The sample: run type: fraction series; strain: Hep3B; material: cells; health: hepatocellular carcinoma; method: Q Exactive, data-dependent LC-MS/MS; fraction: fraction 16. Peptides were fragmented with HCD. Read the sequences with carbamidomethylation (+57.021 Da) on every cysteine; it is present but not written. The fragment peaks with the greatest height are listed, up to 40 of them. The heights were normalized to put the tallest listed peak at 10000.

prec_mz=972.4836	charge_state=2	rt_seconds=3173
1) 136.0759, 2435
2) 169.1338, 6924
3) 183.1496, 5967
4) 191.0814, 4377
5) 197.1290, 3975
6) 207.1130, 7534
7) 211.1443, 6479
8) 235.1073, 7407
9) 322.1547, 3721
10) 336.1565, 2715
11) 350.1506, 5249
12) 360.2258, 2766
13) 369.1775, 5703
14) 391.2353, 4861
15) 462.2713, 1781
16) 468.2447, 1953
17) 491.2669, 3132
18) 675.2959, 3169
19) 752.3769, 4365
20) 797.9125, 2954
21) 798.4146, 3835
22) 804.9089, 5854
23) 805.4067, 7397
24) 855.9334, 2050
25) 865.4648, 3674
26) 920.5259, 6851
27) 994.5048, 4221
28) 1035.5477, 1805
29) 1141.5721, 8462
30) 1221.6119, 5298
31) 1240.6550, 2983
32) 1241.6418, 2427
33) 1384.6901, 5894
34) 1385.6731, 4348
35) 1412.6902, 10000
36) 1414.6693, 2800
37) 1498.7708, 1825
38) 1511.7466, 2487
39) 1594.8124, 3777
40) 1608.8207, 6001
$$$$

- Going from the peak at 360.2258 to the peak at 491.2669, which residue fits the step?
  That is a gap of 131.0411, so it matches methionine (M) (residue mass 131.0405).

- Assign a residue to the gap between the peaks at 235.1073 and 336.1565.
  The step is 101.0492; threonine (T) has residue mass 101.0477 and matches it.

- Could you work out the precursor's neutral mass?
  The neutral mass is 1942.953 Da, from (m/z − 1.00728) × 2.

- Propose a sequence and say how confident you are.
  SFTPVGDVFELNFMNVK
Confidence in the match: very high

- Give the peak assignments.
  y3 (360.2258); y4 (491.2669); y6 (752.3769); y7 (865.4648); y8 (994.5048); y9 (1141.5721); y10 (1240.6550); y12 (1412.6902); y13 (1511.7466); y14 (1608.8207); y14(2+) (804.9089); b2 (235.1073); b3 (336.1565); a2 (207.1130); internal-PVGD (369.1775); internal-PVGDV (468.2447); y14(2+) 13C (805.4067)
Probably mixed in: YWPLYGEDPITFAPFK (2+, m/z 972.48): b2 (350.1506); y3 (391.2353); y4 (462.2713); y8 (920.5259); y9 (1035.5477); y11 (1221.6119); y12 (1384.6901); y14 (1594.8124)